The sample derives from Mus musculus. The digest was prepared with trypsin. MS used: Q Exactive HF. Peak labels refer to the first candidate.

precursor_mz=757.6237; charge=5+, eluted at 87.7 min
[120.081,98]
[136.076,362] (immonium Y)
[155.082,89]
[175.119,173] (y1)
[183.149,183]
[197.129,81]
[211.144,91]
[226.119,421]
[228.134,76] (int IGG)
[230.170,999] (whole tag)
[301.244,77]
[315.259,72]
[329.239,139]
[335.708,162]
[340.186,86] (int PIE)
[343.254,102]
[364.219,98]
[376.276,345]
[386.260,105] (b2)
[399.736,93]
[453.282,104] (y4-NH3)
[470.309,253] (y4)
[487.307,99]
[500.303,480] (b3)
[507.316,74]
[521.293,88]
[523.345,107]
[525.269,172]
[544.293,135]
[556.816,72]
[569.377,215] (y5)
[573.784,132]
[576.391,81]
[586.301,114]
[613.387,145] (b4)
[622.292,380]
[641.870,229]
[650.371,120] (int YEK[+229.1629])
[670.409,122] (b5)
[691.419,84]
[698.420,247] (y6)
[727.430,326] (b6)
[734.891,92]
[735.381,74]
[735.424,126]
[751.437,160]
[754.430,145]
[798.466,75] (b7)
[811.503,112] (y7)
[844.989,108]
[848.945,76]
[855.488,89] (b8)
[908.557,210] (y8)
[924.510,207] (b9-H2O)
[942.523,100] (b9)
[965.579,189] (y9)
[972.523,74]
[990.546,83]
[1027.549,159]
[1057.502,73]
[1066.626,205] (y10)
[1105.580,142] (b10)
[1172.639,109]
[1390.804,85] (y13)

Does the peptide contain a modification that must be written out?
Yes. Mods: a TMT 6/10/11-plex tag on the N-terminus and a TMT 6/10/11-plex tag on K14.

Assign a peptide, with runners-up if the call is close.
[+229.1629]-GVNIGGAGSYIYEK[+229.1629]PQTEAPQVTGPIEVPVVR
Confidence: fairly high, 90%

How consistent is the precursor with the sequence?
The calculated m/z is 757.6195, so the error is +5.5 ppm.

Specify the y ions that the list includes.
y1, y4, y5, y6, y7, y8, y9, y10 and y13.

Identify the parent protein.
Cysteine-rich protein 2 (Crip2, Q9DCT8), residues 66 to 97.